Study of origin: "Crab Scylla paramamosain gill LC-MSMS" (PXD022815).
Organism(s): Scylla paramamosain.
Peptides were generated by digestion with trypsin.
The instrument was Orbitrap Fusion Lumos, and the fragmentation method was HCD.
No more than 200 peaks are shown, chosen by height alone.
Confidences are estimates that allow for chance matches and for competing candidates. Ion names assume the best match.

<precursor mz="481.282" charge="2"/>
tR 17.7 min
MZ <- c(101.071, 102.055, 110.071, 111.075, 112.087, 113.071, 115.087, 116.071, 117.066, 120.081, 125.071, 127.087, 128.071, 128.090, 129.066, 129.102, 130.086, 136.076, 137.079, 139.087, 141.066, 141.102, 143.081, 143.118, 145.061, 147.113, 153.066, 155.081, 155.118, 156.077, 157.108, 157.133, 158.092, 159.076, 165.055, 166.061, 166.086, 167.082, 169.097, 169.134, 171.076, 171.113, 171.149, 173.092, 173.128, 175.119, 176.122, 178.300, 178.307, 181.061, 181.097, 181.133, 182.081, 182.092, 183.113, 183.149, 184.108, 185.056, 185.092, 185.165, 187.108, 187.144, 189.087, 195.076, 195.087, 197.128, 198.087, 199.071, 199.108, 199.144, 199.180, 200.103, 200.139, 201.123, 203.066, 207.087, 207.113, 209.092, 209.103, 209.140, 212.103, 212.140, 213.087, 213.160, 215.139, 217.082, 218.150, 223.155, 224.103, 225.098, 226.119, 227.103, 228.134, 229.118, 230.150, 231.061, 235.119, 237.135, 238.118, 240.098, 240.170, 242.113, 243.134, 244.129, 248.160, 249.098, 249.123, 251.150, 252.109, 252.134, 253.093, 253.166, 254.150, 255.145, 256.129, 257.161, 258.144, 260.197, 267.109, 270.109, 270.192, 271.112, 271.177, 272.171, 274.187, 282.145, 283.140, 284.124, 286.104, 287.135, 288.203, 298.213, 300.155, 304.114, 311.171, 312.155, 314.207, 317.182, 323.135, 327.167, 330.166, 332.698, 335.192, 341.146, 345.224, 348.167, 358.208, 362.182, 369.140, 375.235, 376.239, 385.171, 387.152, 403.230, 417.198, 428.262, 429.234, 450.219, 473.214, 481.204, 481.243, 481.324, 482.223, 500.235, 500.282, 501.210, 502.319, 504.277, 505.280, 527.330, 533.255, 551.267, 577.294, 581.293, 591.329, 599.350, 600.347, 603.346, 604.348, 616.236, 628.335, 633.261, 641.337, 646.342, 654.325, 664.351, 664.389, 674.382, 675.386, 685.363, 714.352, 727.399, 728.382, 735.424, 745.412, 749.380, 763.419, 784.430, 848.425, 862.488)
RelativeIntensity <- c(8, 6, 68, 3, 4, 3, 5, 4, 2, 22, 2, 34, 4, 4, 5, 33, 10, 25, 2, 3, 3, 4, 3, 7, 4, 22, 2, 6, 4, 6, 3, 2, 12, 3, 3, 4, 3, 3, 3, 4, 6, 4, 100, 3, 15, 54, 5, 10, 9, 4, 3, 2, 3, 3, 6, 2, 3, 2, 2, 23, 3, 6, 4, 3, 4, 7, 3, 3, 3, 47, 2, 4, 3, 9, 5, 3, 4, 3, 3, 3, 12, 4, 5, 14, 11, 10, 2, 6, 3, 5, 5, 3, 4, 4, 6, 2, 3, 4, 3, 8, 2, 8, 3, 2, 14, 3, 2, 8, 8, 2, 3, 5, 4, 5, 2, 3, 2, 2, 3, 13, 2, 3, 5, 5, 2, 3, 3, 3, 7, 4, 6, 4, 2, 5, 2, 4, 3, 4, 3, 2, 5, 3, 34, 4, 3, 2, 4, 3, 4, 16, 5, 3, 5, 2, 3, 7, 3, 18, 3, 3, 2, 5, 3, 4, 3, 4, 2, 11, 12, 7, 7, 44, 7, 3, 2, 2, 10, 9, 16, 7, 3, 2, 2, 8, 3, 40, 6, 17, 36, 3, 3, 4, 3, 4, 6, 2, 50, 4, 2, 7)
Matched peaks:
y1-H2O	129.102
y1-NH3	130.086
y1	147.113
a2	171.149
b2-H2O	181.133
b2	199.144
y2-H2O	230.150
y2	248.160
internal-TDS-H2O	286.104
b3	298.213
internal-TDS	304.114
internal-LTD-H2O	312.155
internal-VLT	314.207
y3-H2O	317.182
internal-LTD	330.166
y3	335.192
internal-LTDS	417.198
internal-VLTD	429.234
y4	450.219
y5-H2O	533.255
y5	551.267
y6-H2O	646.342
y6	664.351
y7-H2O	745.412
y7	763.419
y8	862.488
Top hit: VVVLTDSTK
Estimated confidence: high
Chemical formula: C42H76N10O15
Calculated mass: 960.5492 Da
Share of listed intensity explained: 32%
Bond coverage: 8 of 8
Taxon: Scylla paramamosain